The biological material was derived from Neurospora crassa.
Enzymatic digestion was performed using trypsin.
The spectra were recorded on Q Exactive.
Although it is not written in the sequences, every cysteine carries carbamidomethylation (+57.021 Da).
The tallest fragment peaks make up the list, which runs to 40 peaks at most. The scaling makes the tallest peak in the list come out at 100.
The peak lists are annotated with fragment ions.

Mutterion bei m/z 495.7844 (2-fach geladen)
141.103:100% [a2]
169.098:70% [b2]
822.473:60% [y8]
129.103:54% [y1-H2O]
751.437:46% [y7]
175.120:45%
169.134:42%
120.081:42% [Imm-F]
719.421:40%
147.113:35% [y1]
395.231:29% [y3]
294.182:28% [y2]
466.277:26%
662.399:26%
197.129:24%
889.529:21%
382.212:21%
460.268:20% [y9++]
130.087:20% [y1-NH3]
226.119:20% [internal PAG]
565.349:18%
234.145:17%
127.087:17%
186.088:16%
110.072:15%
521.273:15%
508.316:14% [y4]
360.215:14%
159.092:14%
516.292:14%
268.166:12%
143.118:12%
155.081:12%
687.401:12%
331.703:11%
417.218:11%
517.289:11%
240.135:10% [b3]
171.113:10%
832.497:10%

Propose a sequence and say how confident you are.
1) APAGSVLTFK, probability 0.99

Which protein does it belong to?
WD repeat containing protein 57 (NCU09843, Q7S0G9), residues 218 to 227.

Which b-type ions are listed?
b2 and b3.

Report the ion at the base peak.
m/z 141.103, ion a2, the first 2 residues (AP), charge 1+, minus CO.